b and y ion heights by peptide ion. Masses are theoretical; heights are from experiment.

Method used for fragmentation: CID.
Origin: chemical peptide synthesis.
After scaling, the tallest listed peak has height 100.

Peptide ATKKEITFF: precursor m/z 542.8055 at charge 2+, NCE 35
166.09 10 y1
173.09 7 b2
215.14 2 b4^2
301.19 1 b3
313.15 30 y2
336.21 3 b6^2
414.20 10 y3
456.76 20 y7^2
460.27 100 b8^2
507.29 14 y8^2
527.29 3 y4
558.32 3 b5
656.33 2 y5
671.41 25 b6
772.46 31 b7
784.42 9 y6
912.52 5 y7
919.52 24 b8
1013.57 1 y8

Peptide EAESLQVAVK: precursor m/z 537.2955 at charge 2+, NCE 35
147.11 1 y1
201.09 4 b2
246.18 27 y2
272.68 1 y5^2
317.22 44 y3
329.22 1 y6^2
330.13 4 b3
372.73 2 y7^2
416.29 51 y4
417.16 10 b4
437.26 11 y8^2
472.77 1 y9^2
530.25 1 b5
544.35 100 y5
657.43 33 y6
658.30 11 b6
744.46 48 y7
757.37 4 b7
828.41 8 b8
873.50 18 y8
927.48 13 b9
944.54 1 y9

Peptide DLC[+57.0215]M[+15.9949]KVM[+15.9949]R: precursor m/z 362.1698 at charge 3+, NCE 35
161.58 1 y2^2
175.12 1 y1
211.12 2 y3^2
229.12 31 b2
322.15 8 y2
332.64 1 b5^2
348.68 61 y5^2
382.18 1 b6^2
389.15 4 b3
428.70 100 y6^2
485.24 4 y7^2
536.18 1 b4
549.32 1 y4
664.28 1 b5
696.35 1 y5
763.35 1 b6

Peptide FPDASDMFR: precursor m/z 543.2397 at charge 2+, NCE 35
175.12 1 y1
245.13 5 b2
322.19 2 y2
328.15 1 y5^2
360.16 5 b3
363.67 1 y6^2
421.18 1 y7^2
431.19 4 b4
453.23 10 y3
469.71 100 y8^2
518.22 1 b5
568.25 6 y4
633.25 5 b6
655.29 19 y5
726.32 16 y6
764.29 1 b7
841.35 38 y7
911.36 1 b8
938.40 7 y8